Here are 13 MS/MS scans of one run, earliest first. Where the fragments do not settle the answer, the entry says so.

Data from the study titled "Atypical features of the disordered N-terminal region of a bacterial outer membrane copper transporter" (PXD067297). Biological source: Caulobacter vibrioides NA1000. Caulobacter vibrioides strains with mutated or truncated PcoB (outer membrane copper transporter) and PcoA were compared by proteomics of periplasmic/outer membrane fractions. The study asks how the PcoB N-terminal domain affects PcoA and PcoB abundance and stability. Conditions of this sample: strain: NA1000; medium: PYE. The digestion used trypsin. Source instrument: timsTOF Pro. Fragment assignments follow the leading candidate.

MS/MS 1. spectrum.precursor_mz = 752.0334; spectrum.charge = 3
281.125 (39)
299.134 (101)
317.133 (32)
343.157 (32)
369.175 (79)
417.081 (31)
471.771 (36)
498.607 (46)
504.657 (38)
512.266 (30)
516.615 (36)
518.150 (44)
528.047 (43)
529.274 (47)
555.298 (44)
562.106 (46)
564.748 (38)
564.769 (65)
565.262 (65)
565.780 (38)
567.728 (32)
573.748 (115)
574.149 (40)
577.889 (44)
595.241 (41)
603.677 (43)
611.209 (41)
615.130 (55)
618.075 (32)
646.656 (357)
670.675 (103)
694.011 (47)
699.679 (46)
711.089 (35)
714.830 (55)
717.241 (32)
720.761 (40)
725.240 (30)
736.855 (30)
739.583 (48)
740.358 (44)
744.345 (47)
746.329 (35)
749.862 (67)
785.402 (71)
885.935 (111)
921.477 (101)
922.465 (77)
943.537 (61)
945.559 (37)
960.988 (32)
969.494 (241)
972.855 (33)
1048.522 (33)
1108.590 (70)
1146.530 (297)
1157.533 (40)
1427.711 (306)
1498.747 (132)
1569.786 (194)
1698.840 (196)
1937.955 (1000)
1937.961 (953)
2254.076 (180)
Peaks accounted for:
471.771	y8^2
1427.711	y13
1498.747	y14
1569.786	y15
785.402	y15^2
1698.840	y16
1937.955	y19
969.494	y19^2
1048.522	y21^2
299.134	b4-H2O
369.175	internal PAAE
Assignment: ASSAPAAEAAPASDDGEEVKKPR (probable)
Protein match: DUF4167 domain-containing protein (CCNA_00920, A0A0H3C6N5)

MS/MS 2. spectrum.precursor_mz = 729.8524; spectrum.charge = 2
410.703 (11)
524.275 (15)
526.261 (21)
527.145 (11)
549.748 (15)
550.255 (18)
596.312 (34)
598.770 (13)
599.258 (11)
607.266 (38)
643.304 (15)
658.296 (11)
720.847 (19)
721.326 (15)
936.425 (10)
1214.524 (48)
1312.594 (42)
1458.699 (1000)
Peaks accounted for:
524.275	y4
596.312	b5
410.703	b7^2
549.748	b9^2
607.266	b10^2
1312.594	b11
720.847	precursor-H2O^2
721.326	precursor-NH3^2
1458.699	precursor
550.255	b9^2 M+1
Assignment: RPNIDSHDYDVK (probable)
Protein match: Translation initiation factor IF-3 (infC, B8H312)

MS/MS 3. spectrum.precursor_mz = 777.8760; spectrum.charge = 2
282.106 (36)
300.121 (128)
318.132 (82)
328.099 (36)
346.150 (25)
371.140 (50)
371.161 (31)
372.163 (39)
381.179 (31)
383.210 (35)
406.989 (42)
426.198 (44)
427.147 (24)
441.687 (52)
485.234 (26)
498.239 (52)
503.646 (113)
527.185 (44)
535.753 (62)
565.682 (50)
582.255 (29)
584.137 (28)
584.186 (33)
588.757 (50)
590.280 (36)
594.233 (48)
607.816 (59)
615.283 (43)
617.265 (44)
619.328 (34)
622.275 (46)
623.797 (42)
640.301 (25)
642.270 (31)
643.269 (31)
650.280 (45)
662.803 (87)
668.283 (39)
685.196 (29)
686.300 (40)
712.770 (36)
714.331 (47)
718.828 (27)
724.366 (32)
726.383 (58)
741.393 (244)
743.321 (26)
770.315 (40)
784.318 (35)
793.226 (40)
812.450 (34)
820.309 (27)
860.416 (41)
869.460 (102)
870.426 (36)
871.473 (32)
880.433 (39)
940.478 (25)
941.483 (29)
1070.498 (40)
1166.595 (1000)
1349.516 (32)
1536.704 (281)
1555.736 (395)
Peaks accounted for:
741.393	y9
812.450	y10
869.460	y11
940.478	y12
1166.595	y14
619.328	y15^2
318.132	b3
686.300	b7
743.321	b8
724.366	y9-NH3
300.121	b3-H2O
371.161	b4-H2O
668.283	b7-H2O
426.198	internal PEAGA
941.483	y12 M+1
Assignment: DTTAPEAGAPAAAAGGAR (probable)
Protein match: Small ribosomal subunit protein bS18 (rpsR, B8GVN5)

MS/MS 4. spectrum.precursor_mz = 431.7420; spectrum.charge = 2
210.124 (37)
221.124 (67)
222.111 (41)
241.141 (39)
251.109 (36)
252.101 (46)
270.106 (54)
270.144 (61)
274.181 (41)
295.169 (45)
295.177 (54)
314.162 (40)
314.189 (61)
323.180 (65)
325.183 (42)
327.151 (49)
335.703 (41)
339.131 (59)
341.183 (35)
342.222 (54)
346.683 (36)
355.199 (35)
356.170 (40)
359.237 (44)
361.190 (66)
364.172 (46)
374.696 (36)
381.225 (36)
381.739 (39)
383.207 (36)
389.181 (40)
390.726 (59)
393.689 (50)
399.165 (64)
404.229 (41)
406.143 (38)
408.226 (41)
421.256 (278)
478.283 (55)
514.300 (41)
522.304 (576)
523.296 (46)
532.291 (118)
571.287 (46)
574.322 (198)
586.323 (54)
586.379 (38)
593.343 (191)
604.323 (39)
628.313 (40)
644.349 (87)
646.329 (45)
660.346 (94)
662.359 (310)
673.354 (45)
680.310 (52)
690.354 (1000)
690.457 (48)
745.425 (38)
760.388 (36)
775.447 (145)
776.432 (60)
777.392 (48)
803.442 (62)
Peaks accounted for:
421.256	y3
522.304	y4
593.343	y5
662.359	y6
775.447	y7
270.144	b3
341.183	b4
404.229	y3-NH3
644.349	y6-H2O
571.287	b6-H2O
355.199	internal LS(-h2o)AT
389.181	internal S(-h2o)ATF
Assignment: SLS(-h2o)ATFVR (probable)
Protein match: Small ribosomal subunit protein uS4 (rpsD, B8H053)

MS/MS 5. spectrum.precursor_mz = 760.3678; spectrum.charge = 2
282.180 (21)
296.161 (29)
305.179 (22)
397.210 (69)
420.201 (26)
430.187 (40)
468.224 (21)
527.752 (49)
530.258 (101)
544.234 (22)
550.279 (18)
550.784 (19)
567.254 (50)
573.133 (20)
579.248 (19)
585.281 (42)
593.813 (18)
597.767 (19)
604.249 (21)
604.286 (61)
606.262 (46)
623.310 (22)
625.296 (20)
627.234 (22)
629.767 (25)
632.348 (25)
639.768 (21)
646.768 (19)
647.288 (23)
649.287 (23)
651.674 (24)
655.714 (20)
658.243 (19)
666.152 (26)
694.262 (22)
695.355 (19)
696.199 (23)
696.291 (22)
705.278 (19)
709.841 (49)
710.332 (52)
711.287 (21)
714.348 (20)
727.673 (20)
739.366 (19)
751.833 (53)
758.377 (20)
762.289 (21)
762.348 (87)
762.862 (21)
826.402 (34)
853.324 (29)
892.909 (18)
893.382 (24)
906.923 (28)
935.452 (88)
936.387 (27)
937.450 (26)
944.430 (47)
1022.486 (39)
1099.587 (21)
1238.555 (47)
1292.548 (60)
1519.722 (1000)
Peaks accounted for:
305.179	y3
420.201	y4
604.286	y6
935.452	y9
468.224	y9^2
1022.486	y10
1238.555	y12
282.180	b3
397.210	b4
585.281	b6
1519.722	precursor
Assignment: PAIDTSPSFSPDGTK (likely)

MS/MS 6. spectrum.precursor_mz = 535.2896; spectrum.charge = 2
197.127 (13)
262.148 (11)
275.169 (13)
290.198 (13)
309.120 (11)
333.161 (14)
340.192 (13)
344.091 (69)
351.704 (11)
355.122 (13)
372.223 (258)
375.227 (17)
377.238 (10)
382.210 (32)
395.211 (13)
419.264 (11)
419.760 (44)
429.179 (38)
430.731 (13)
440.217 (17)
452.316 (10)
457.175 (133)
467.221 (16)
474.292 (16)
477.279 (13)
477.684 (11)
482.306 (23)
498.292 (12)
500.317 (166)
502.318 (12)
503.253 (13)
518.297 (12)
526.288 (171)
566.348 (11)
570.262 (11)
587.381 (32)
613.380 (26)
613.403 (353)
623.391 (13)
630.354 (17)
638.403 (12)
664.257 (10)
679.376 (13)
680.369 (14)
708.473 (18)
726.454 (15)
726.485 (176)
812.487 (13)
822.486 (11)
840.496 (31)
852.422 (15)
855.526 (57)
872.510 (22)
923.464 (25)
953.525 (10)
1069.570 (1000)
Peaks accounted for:
275.169	y3
372.223	y4
500.317	y5
613.403	y6
726.485	y7
855.526	y8
344.091	b3
457.175	b4
570.262	b5
852.422	b8
923.464	b9
419.264	y8-H2O^2
419.760	y8-NH3^2
429.179	a4
526.288	precursor-H2O^2
1069.570	precursor
Assignment: C(pyrocam)AEILKPGAK (likely)

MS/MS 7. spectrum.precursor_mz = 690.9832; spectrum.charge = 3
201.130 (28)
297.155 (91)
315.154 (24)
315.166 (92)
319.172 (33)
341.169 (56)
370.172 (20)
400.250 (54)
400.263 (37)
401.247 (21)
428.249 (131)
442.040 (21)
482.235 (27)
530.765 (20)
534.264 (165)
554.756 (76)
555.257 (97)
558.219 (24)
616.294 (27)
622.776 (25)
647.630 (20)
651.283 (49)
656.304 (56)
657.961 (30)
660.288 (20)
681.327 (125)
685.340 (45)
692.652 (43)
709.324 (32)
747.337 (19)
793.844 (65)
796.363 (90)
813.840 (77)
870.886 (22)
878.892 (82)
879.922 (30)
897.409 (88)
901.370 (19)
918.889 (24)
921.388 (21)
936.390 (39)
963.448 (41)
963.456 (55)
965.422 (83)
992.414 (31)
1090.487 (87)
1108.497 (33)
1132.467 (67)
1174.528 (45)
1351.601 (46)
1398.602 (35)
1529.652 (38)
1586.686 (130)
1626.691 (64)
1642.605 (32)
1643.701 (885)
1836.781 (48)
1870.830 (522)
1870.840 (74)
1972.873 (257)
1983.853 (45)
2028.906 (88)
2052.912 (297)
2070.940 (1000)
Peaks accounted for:
319.172	y3
534.264	y5
681.327	y6
341.169	y6^2
796.363	y7
897.409	y8
1108.497	y10
554.756	y10^2
1529.652	y14
1586.686	y15
793.844	y15^2
1643.701	y16
878.892	y17^2
1870.830	y18
657.961	y19^3
315.166	b3
428.249	b4
963.448	b10
1174.528	b12
1090.487	y10-H2O
1626.691	y16-NH3
813.840	y16-NH3^2
297.155	b3-H2O
2070.940	precursor
555.257	y10^2 M+1
Assignment: VTNIGGDGLNPNTDFSQGSR plus a sodium ion in place of a proton (+21.982 Da), site not determined (probable)
Protein match: TonB-dependent outer membrane receptor ChvT (chvT, A0A0H3CCA6)

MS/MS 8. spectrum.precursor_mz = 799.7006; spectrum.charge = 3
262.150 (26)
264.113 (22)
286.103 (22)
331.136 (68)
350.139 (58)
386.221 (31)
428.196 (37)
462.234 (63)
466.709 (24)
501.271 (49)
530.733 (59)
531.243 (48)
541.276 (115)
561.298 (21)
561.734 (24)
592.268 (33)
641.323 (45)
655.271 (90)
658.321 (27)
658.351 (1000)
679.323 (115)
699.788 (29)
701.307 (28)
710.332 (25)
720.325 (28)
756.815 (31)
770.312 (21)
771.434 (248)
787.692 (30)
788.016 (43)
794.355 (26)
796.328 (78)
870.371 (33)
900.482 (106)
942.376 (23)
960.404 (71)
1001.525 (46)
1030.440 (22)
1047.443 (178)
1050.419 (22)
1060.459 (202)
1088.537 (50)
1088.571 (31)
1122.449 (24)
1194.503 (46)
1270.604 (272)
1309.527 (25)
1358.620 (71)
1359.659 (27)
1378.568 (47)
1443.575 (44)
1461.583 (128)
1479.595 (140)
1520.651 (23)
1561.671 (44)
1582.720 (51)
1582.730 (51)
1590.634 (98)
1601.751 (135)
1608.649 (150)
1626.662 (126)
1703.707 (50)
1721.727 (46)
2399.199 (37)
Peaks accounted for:
462.234	y4
561.298	y5
658.351	y6
771.434	y7
386.221	y7^2
900.482	y8
1001.525	y9
501.271	y9^2
960.404	b9
1047.443	b10
1194.503	b11
1309.527	b12
655.271	b12^2
1626.662	b15
870.371	b16^2
641.323	y6-NH3
710.332	y13-H2O^2
1582.730	y14-H2O
1378.568	b13-H2O
1479.595	b14-H2O
1608.649	b15-H2O
1721.727	b16-H2O
1060.459	b20-NH3^2
Assignment: STAPHDTSYSFDSTELPVNSNK (probable)
Protein match: Glutamine synthetase (glnA, A0A0H3C9D7)

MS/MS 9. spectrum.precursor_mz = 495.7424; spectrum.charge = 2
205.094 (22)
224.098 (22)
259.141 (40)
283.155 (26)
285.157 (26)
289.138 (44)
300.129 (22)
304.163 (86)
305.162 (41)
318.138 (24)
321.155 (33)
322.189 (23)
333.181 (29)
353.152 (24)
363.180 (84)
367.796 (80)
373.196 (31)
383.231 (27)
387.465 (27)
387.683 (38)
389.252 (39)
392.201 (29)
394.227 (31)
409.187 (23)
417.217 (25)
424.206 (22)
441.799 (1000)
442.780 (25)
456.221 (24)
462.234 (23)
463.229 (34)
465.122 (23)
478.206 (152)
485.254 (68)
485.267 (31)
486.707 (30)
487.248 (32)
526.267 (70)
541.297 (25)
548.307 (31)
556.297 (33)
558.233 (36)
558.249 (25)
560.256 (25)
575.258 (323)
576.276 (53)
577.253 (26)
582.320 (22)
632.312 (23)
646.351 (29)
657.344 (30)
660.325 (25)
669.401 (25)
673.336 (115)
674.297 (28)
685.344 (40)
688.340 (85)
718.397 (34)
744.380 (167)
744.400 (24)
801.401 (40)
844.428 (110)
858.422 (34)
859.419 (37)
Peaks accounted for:
318.138	y4
322.189	b3
526.267	b5
673.336	b6
744.380	b7
801.401	b8
858.422	b9
300.129	y4-H2O
392.201	b8-H2O^2
859.419	b9 M+1
Assignment: HALGFFAGGN (likely)

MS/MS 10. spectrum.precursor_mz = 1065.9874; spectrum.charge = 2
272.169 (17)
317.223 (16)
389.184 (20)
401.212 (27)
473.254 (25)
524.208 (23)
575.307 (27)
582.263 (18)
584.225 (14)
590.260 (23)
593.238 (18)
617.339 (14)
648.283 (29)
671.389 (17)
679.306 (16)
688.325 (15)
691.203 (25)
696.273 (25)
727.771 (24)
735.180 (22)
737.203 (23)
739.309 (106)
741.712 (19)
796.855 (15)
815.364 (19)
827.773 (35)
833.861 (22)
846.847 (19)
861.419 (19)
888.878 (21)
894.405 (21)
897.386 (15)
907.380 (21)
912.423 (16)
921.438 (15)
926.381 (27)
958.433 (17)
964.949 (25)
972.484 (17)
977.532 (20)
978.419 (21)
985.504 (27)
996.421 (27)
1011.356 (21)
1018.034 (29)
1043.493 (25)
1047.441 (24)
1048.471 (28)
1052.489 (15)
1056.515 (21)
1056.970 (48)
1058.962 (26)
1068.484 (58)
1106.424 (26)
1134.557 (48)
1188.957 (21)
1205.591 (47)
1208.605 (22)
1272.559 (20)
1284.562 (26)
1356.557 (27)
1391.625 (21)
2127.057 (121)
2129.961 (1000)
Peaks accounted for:
272.169	y2
401.212	y3
1134.557	y10
1205.591	y11
739.309	b7
996.421	b9
1272.559	b11
861.419	y15-H2O^2
912.423	y16-NH3^2
593.238	b6-H2O
907.380	b8-H2O
978.419	b9-H2O
1056.970	precursor-NH3^2
2129.961	precursor
Assignment: MASTGYQWAYLGNNTAEPR selected as M+1 (likely)

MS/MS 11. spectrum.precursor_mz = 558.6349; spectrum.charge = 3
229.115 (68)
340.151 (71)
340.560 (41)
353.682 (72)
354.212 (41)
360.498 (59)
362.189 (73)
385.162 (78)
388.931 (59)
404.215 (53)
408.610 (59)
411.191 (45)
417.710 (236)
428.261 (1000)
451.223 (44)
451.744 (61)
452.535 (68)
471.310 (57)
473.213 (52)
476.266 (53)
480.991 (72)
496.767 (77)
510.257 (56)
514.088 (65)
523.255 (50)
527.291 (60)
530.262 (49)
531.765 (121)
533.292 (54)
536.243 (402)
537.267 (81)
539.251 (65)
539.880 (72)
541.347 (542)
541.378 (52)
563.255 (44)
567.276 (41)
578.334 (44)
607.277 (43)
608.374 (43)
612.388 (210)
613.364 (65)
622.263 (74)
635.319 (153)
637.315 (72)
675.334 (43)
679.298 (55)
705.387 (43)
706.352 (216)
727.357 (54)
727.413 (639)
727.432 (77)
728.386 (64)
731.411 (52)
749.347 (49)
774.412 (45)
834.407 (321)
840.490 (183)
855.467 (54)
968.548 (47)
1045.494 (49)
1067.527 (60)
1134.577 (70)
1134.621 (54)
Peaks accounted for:
428.261	y4
541.347	y5
612.388	y6
727.413	y7
840.490	y8
968.548	y9
536.243	b5
635.319	b6
706.352	b7
353.682	b7^2
834.407	b8
417.710	b8^2
531.765	b10^2
567.276	b11^2
354.212	y3-NH3
476.266	y9-NH3^2
1045.494	b10-NH3
523.255	b10-NH3^2
Assignment: PSHDVVAQLDALGVPR (confident)
Protein match: HAD superfamily sugar phosphatase (CCNA_00742, A0A0H3C7P2)

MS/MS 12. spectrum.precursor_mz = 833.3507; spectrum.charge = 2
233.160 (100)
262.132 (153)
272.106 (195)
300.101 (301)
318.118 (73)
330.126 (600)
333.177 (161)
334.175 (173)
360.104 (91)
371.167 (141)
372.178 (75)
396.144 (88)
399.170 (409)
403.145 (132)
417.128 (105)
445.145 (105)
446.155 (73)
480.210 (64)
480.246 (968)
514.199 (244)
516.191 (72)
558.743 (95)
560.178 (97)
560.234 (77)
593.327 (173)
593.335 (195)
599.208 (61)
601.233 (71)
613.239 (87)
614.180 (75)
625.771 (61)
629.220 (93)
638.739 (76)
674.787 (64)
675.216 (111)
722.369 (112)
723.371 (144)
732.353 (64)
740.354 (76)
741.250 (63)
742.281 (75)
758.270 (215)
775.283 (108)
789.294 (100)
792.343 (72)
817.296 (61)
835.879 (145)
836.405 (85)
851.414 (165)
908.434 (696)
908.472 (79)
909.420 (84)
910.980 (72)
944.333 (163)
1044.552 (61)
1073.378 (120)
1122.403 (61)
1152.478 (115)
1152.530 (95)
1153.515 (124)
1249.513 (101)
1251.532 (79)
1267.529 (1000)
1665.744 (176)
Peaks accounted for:
333.177	y3
480.246	y4
593.327	y5
722.369	y6
851.414	y7
908.434	y8
1267.529	y11
300.101	b3
399.170	b4
514.199	b5
629.220	b6
758.270	b7
944.333	b9
1073.378	b10
1249.513	y11-H2O
674.787	y12-H2O^2
272.106	a3
601.233	a6
360.104	internal DDE
372.178	internal EEI
417.128	internal DDEG
Assignment: C(pyrocam)GVVDDEGEEIFADK (likely)

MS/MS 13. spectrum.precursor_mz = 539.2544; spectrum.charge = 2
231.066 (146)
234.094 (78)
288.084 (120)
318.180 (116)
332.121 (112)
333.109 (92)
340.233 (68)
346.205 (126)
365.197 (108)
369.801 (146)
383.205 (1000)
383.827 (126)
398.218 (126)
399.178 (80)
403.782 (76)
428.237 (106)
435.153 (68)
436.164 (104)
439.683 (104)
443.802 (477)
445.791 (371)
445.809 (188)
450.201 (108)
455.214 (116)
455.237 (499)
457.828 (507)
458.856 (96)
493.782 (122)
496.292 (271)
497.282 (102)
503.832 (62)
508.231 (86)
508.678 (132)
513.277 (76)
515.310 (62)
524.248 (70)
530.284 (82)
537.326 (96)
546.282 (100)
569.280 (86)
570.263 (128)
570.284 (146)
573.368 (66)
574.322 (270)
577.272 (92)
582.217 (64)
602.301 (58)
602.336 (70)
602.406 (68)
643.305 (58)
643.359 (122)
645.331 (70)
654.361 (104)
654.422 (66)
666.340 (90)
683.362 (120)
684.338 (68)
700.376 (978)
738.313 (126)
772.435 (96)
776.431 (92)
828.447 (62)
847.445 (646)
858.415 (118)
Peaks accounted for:
383.205	y3
496.292	y4
643.359	y5
700.376	y6
847.445	y7
435.153	b4
582.217	b5
365.197	y3-H2O
683.362	y6-NH3
318.180	internal GFI
398.218	internal FIH
Assignment: DDFGFIHNL (confident)
Protein match: TonB-dependent outer membrane receptor ChvT (chvT, A0A0H3CCA6)